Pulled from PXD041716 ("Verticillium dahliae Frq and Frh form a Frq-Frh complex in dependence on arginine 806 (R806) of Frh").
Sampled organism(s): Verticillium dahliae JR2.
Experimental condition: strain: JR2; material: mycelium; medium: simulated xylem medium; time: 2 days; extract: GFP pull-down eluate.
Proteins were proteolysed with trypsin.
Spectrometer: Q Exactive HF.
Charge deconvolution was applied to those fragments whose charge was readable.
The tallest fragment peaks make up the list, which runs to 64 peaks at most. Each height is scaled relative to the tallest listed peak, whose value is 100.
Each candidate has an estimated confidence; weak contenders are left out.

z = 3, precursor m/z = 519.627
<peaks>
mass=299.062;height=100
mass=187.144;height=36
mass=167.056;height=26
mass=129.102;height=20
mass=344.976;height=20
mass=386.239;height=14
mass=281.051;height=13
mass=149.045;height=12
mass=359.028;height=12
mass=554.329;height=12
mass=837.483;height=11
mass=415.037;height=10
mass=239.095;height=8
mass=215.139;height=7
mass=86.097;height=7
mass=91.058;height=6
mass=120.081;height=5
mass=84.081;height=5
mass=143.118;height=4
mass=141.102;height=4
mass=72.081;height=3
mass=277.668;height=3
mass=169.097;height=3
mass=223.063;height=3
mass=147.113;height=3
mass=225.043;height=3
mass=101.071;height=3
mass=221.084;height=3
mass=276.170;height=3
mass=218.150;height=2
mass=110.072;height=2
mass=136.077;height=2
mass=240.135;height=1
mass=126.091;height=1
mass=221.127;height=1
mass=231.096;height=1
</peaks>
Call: TLETFKPSVPAPAAK (90%)
Intensity explained: 35% | Cleavages seen: 6 of 14 | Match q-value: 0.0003 | Precursor neutral mass: 1555.859 Da | Cleavage: one end was not made by the enzyme | Order not fixed by the main ion series: T1-L2, E3-K6, P7-V9, P10-A11, P12-A13
Identified fragments:
<peaks>
mass=299.062;height=100 <unassigned>
mass=187.144;height=36 <a(2)>
mass=167.056;height=26 <unassigned>
mass=129.102;height=20 <y(1)-H2O>
mass=344.976;height=20 <unassigned>
mass=386.239;height=14 <y(4)>
mass=281.051;height=13 <unassigned>
mass=149.045;height=12 <unassigned>
mass=359.028;height=12 <unassigned>
mass=554.329;height=12 <y(6)>
mass=837.483;height=11 <y(9)>
mass=415.037;height=10 <unassigned>
mass=239.095;height=8 <unassigned>
mass=215.139;height=7 <b(2)>
mass=86.097;height=7 <Imm-L/I>
mass=91.058;height=6 <unassigned>
mass=120.081;height=5 <Imm-F>
mass=84.081;height=5 <Imm-K-NH3>
mass=143.118;height=4 <unassigned>
mass=141.102;height=4 <unassigned>
mass=72.081;height=3 <Imm-V>
mass=277.668;height=3 <y(6)^2>
mass=169.097;height=3 <unassigned>
mass=223.063;height=3 <unassigned>
mass=147.113;height=3 <y(1)>
mass=225.043;height=3 <unassigned>
mass=101.071;height=3 <unassigned>
mass=221.084;height=3 <unassigned>
mass=276.170;height=3 <unassigned>
mass=218.150;height=2 <y(2)>
mass=110.072;height=2 <unassigned>
mass=136.077;height=2 <unassigned>
mass=240.135;height=1 <int APA>
mass=126.091;height=1 <unassigned>
mass=221.127;height=1 <unassigned>
mass=231.096;height=1 <unassigned>
</peaks>